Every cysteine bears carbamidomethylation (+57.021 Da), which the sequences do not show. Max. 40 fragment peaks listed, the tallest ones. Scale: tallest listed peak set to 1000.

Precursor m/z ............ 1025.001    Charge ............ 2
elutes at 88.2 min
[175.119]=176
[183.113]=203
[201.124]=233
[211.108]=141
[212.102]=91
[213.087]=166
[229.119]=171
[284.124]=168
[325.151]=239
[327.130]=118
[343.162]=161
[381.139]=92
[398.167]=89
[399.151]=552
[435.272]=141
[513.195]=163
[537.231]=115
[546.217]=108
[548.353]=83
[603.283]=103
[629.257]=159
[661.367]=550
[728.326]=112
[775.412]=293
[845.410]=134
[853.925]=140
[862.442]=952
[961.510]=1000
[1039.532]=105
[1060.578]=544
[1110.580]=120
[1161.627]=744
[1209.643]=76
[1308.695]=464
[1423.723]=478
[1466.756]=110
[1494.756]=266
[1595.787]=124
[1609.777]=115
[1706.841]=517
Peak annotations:
175.119	y1
201.124	a2
211.108	b2-H2O
212.102	NP internal
213.087	PD internal
229.119	b2
284.124	PDA internal
325.151	b3-H2O
327.130	NPD internal
343.162	b3
398.167	NPDA internal
399.151	PDAD internal
435.272	y3
537.231	b5-H2O
546.217	PDADF internal
661.367	y5
775.412	y6
845.410	y7-NH3
853.925	y15^2+
862.442	y7
961.510	y8
1060.578	y9
1161.627	y10
1308.695	y11
1423.723	y12
1494.756	y13
1609.777	y14
1706.841	y15
Potential peptides:
  EVNPDADFTVVSNPEFLR: 0.99
Source protein: UDP-glucose 6-dehydrogenase (F7D13_09635, A0ABX6EIL1); Protein positions: 137-154; Measured neutral mass: 2047.987 Da; Residues the ladder does not order: E1-V2, P14-E15, F16-L17

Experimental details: organism=Methylocystis hydrogenophila. Conditions of this sample: strain: SC2; material: cells. enzyme=trypsin. Instrument of acquisition: Q Exactive.